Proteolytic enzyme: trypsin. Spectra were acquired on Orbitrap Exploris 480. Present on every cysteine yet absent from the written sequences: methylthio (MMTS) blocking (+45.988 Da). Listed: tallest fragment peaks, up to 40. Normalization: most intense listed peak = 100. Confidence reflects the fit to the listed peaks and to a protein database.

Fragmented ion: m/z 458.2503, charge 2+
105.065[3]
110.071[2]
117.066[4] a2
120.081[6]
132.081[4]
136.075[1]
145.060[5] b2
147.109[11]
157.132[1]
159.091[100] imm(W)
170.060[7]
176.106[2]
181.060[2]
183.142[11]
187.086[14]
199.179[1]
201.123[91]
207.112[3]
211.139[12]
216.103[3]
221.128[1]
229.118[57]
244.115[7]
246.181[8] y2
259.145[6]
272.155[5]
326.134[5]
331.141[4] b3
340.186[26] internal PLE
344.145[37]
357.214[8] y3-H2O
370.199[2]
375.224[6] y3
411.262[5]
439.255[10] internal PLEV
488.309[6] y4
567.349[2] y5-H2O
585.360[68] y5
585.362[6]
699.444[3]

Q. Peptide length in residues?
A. The peptide is 8 residues long.

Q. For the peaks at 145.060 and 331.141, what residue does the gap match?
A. The gap is 186.081, which matches tryptophan (W), residue mass 186.079.

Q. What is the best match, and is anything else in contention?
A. SGWPLEVK
Estimated probability: 99%
Other candidates: n/a

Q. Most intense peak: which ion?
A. The signal at m/z 159.091 corresponds to imm(W), namely the immonium ion of tryptophan.

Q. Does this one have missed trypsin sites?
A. It has none.